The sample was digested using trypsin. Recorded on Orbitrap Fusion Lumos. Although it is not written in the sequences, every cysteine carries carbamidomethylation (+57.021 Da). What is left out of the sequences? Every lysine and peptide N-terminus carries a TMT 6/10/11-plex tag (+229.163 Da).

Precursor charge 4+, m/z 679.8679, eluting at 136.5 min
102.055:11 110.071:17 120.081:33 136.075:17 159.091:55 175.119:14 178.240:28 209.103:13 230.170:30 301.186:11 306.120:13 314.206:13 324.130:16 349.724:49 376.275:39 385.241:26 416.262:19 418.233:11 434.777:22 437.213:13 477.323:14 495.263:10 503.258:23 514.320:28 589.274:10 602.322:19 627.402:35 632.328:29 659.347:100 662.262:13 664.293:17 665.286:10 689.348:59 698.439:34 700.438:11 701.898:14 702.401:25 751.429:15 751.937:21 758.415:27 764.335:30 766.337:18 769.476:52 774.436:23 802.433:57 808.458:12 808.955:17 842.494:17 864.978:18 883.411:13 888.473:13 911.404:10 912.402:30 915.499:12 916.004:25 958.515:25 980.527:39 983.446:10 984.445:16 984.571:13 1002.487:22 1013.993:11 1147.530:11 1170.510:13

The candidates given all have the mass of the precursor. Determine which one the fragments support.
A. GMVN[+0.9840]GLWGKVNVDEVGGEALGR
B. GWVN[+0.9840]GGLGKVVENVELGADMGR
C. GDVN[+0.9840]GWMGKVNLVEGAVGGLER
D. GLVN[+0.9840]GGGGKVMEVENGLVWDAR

Option A.

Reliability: 0.98
Fragment ions:
y7	659.347
b5	689.348
b6	802.433
immonium W	159.091
tag ion	230.170
b4	632.328
y8	758.415
b13(2+) M+1	916.004
a6	774.436
y10	1002.487
b10(2+) M+1	751.937
y6	602.322
y4	416.262
y15(2+)	864.978
b11(2+) M+1	808.955
b10(2+)	751.429
b9(2+)	701.898
y1	175.119
b11(2+)	808.458
b13(2+)	915.499
b2	418.233
internal-WGKV	700.438
immonium E	102.055